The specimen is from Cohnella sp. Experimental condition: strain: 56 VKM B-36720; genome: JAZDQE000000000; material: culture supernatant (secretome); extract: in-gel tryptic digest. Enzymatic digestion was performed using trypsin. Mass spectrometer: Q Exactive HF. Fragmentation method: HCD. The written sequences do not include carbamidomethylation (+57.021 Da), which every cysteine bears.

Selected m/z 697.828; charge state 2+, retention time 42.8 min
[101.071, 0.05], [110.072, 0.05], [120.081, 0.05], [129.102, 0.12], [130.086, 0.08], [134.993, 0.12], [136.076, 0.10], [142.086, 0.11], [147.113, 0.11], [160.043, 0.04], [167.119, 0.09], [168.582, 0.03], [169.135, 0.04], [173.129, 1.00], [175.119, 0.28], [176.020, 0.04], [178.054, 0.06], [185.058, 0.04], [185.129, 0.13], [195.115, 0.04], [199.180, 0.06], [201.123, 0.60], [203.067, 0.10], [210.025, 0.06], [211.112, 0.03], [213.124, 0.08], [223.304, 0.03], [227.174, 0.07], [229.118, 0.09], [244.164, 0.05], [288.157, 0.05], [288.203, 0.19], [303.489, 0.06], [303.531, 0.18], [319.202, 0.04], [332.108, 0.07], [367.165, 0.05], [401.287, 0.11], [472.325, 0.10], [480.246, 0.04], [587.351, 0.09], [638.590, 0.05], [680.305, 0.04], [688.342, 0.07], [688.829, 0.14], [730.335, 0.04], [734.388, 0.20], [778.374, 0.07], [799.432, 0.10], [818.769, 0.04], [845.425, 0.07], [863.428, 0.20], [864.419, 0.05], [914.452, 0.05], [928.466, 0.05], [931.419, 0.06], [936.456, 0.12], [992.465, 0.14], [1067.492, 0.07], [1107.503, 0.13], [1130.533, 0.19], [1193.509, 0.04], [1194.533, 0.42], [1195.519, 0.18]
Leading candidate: SLSDEEM[Oxidation]DAIIR (confidence 0.99)
Mods: oxidation on M7; Calculated monoisotopic mass: 1393.6395 Da; Matched intensity: 61%; Cleavages seen: 10 of 11; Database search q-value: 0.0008; From protein: LTA synthase family protein (KB449_17475, A0ABT6TIU6); Position in protein: 521-532
Fragment annotation: 173.129 a2 | 175.119 y1 | 185.129 int AI | 199.180 int II-CO | 201.123 b2 | 203.067 int SD | 227.174 int II | 288.157 b3 | 288.203 y2 | 332.108 int SDE | 401.287 y3 | 472.325 y4 | 587.351 y5 | 688.829 precursor-H2O^2+ | 734.388 y6 | 799.432 y7-CH4SO | 845.425 y7-H2O | 863.428 y7 | 992.465 y8 | 1107.503 y9 | 1130.533 y10-CH4SO | 1194.533 y10